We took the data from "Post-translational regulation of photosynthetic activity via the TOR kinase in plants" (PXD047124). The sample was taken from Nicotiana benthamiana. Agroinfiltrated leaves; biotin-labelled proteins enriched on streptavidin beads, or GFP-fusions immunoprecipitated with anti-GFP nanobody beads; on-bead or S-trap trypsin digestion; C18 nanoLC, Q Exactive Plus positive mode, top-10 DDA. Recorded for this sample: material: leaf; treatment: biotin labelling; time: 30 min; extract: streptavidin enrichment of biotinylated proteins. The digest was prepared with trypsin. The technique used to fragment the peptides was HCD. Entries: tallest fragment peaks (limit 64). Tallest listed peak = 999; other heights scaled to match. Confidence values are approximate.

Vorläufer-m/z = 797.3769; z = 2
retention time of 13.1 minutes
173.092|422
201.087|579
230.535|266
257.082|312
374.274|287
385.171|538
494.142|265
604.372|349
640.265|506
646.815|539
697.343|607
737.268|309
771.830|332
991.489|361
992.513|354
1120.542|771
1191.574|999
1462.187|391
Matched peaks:
| m/z | ion |
|---|---|
| 173.092 | a(2) |
| 201.087 | b(2) |
| 374.274 | y(3) |
| 385.171 | b(4)-H2O |
| 604.372 | y(5) |
| 646.815 | y(11) 2+ |
| 697.343 | y(12) 2+ |
| 991.489 | y(8) |
| 1120.542 | y(9) |
| 1191.574 | y(10) |
Potential peptides:
* AETTAEEEETEVKK (99%)
Elemental formula: C65H108N16O30
Monoisotopic mass: 1592.7417 Da
Precursor mass error: -1.6 ppm
Backbone bonds with an ion: 7 of 13
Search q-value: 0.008